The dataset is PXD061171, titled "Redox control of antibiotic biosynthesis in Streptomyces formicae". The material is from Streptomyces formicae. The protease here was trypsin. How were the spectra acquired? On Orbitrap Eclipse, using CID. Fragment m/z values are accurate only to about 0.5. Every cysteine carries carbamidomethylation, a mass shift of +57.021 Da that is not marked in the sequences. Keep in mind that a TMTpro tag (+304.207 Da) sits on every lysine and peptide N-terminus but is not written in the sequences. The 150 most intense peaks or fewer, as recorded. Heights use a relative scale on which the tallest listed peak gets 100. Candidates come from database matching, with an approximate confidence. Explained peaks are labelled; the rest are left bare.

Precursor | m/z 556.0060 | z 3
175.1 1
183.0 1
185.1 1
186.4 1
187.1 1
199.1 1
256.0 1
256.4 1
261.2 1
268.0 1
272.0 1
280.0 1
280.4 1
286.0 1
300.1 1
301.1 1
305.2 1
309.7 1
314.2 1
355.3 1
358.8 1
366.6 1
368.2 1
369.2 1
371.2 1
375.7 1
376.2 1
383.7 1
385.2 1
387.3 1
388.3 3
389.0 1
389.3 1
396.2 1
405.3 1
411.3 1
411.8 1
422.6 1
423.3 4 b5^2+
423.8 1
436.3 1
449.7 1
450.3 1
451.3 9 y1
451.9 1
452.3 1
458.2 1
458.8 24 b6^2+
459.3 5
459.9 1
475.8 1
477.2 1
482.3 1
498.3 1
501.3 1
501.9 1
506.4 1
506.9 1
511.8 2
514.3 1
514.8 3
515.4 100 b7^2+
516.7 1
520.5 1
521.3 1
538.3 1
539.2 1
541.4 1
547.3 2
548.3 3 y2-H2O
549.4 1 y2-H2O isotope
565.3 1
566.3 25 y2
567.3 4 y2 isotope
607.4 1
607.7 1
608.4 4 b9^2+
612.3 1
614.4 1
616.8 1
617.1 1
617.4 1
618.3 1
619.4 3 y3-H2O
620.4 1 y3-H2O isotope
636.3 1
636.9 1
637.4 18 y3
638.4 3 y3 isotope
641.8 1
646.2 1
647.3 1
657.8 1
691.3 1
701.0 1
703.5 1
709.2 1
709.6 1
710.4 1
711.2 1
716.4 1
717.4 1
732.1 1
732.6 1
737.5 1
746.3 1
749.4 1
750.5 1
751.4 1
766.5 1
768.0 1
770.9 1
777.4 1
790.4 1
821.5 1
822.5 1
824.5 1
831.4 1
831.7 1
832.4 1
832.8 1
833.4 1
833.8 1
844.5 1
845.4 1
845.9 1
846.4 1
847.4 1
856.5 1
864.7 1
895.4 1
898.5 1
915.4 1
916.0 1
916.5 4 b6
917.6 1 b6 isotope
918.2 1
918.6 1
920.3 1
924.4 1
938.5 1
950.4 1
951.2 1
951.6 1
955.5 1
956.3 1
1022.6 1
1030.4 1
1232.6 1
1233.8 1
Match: AQLVEAIADK
Assignment confidence: 99%
Chemical formula: C62[13C]14H130N14[15N]4O22 | Calculated mass: 1664.9958 Da | Precursor error: +0.2 ppm | Explained intensity: 81% | Bonds covered: 5 of 9 | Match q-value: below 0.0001 | Measured neutral mass: 1664.996 Da